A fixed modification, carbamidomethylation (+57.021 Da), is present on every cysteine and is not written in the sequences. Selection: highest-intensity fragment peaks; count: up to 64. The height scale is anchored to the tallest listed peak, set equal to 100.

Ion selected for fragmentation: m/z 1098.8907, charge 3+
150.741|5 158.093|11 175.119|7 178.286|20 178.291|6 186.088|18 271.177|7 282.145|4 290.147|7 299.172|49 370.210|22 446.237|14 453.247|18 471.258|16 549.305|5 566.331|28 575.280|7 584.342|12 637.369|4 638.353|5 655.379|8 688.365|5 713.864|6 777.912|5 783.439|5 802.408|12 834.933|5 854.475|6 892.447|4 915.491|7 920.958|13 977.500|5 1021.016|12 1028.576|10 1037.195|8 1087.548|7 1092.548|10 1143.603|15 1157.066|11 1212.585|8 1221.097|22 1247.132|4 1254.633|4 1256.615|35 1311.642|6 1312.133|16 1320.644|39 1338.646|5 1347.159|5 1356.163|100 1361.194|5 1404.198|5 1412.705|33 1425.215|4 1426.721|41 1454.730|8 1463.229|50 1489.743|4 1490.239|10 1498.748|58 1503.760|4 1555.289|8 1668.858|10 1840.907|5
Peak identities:
- y(1) +R, 175.119
- y(2) +D, 290.147
- y(4) +GV, 446.237
- y(5) +E, 575.280
- y(6) +L, 688.365
- y(7) +N, 802.408
- y(8) +L, 915.491
- y(9) +L, 1028.576
- y(10) +D, 1143.603
- y(13) +PAD, 1426.721
- y(13)(2+), 713.864
- y(14)(2+) +K, 777.912
- y(15) +N, 1668.858
- y(15)(2+), 834.933
- y(16)(2+) +D, 892.447
- y(17) +G, 1840.907
- y(17)(2+), 920.958
- y(18)(2+) +L, 977.500
- y(19)(2+) +S, 1021.016
- y(20)(2+) +E[Methyl], 1092.548
- y(21)(2+) +E, 1157.066
- y(22)(2+) +Q, 1221.097
- y(23)(2+) +A, 1256.615
- y(24)(2+) +Q, 1320.644
- y(25)(2+) +A, 1356.163
- y(26)(2+) +I, 1412.705
- y(27)(2+) +T, 1463.229
- y(28)(2+) +A, 1498.748
- y(29)(2+) +L, 1555.289
- y(29)(3+), 1037.195
- b(2) +NA, 186.088
- b(3) +L, 299.172
- b(4) +A, 370.210
- b(5) +T, 471.258
- b(6) +I, 584.342
- b(7) +A, 655.379
- b(8) +Q, 783.439
- b(9) +A, 854.475
- b(12) +QEE[Methyl], 1254.633
- b(24)(2+), 1247.132
- b(27)(2+) +NLE, 1425.215
- y(22)-NH3(2+), 1212.585
- y(24)-NH3(2+), 1312.133
- y(25)-H2O(2+), 1347.159
- y(26)-NH3(2+), 1404.198
- y(28)-H2O(2+), 1489.743
- y(28)-NH3(2+), 1490.239
- b(3)-NH3, 282.145
- b(5)-H2O, 453.247
- b(6)-H2O, 566.331
- b(7)-H2O, 637.369
- b(7)-NH3, 638.353
- a(2), 158.093
- a(3), 271.177
Matches:
#1 NALATIAQAQEE[Methyl]SLGDNKPADDLLNLEGVDR 0.85
#2 NALATIAQAQE[Methyl]ESLGDNKPADDLLNLEGVDR 0.05
These differ only in where the modification sits.
PTMs: methylation on E12
Precursor error: +3.9 ppm
Explained intensity: 92%
Backbone bonds with an ion: 26 of 30
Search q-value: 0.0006
Order not fixed by the main ion series: N1-A2, P19-D21, G28-V29

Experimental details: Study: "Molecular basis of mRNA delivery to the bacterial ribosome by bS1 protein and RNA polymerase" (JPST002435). Sample: Escherichia coli. The sample: fraction: peptide SEC fraction 5. Protein cleavage by trypsin. MS2 spectra: HCD, acquired on Orbitrap Fusion Lumos.